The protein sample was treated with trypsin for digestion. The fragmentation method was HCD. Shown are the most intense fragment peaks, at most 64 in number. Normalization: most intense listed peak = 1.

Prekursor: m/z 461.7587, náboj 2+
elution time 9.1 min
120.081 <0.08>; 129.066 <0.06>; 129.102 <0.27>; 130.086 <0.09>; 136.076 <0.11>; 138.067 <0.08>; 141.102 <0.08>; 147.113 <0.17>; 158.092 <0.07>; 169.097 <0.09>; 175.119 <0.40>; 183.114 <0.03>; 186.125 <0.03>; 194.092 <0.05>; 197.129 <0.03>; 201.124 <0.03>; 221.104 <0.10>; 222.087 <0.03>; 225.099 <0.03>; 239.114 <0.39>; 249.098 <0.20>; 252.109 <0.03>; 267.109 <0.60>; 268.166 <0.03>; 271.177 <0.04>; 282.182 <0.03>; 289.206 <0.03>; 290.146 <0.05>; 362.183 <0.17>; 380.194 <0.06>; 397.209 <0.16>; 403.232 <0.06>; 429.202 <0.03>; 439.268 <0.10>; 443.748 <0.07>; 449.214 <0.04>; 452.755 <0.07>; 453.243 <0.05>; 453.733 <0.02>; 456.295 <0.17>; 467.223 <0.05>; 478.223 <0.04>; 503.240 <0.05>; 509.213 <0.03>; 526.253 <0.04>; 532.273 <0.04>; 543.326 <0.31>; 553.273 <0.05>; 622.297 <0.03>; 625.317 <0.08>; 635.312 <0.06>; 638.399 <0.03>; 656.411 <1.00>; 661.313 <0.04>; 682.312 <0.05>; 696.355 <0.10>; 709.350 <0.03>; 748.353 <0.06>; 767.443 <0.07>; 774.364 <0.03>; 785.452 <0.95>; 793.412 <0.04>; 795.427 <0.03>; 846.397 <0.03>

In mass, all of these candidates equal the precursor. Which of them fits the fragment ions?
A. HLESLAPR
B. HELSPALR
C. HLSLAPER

B, HELSPALR.

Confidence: 99%
Assignments: {"656.411": "y6", "785.452": "y7", "267.109": "b2", "175.119": "y1", "239.114": "a2", "543.326": "y5", "249.098": "b2-H2O", "362.183": "b3-H2O", "456.295": "y4", "439.268": "y4-NH3", "169.097": "int(PA)", "141.102": "int(PA-CO)", "158.092": "y1-NH3", "767.443": "y7-H2O", "452.755": "parent-H2O²⁺", "635.312": "b6", "380.194": "b3", "453.243": "parent-NH3²⁺", "467.223": "b4", "449.214": "b4-H2O", "271.177": "y2-NH3", "282.182": "int(PAL)", "183.114": "int(LS-H2O)", "638.399": "y6-H2O", "201.124": "int(LS)"}
Another precursor seems to contribute: GAPAVYSEK (2+, m/z 461.24): b2 129.066, y1 147.113, y4 526.253, y5 625.317, y6 696.355, y7 793.412